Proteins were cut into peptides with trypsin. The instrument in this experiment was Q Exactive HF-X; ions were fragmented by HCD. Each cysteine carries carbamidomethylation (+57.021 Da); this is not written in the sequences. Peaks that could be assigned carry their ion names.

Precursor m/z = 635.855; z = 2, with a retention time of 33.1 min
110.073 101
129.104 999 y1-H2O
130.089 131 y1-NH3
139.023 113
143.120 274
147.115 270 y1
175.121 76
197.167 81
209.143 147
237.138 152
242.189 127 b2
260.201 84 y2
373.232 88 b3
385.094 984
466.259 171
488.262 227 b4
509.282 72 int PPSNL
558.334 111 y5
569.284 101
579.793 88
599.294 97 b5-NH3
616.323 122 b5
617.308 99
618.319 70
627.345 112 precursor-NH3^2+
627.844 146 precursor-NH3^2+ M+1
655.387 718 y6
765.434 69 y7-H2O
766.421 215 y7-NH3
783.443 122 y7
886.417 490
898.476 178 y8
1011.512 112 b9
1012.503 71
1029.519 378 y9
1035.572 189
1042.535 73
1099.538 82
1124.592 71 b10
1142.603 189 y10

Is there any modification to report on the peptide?
Nope.

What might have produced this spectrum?
KLMDQPPSNLK
P(correct): 0.99

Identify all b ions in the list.
b2, b3, b4, b5, b9 and b10.

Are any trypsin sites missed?
Yes; the enzyme missed 1, after K1.

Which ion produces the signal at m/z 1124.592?
The peak at m/z 1124.592 comes from b10, that is, the first 10 residues (KLMDQPPSNL), charge 1+.